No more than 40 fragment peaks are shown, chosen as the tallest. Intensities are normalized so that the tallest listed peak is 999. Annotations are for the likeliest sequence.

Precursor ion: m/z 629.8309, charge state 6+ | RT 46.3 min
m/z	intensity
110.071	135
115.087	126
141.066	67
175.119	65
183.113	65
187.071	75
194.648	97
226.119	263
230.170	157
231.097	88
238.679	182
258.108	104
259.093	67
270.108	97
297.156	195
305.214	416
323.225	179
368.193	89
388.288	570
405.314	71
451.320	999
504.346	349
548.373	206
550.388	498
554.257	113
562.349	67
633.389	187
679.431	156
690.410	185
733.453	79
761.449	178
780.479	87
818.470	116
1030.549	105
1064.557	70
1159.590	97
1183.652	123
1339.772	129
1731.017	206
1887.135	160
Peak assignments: y1 +K[+304.2071] 451.320, y2 +V 550.388, y3 +E 679.431, y4 +T 780.479, b2 +K[+304.2071]A 504.346, b3 +E 633.389, b4 +G 690.410, b5 +A 761.449, b6 +G 818.470, b8-18 1030.549, b9-18 1159.590, a1 405.314, a5 733.453, int EG 187.071, int PQ 226.119, int TE 231.097, int AEG 258.108, int EE 259.093, int PQA 297.156, int PQAA 368.193, int PQAAAD 554.257, int K[+304.2071]E 562.349, cleaved tag 305.214
Shortlist: {"K[+304.2071]AEGAGTEEEGTQK[+304.2071]ESEPQAAADATEVK[+304.2071]": "moderate, 65%", "[+304.2071]-KAEGAGTEEEGTQK[+304.2071]ESEPQAAADATEVK[+304.2071]": "very weak, 20%"}
Protein: Brain acid soluble protein 1 (Basp1, Q05175); Protein's organism: Rattus norvegicus; Measured neutral mass: 3772.942 Da

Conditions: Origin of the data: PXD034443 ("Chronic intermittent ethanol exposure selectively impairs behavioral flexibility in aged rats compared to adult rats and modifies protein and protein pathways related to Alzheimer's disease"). Sample from Rattus norvegicus. Conditions of this sample: material: hippocampus; time: young adult (8 weeks old at start); tmt mix: ethanol gavage and water gavage rats; fraction: 7. The protease here was trypsin. Run on Q Exactive HF.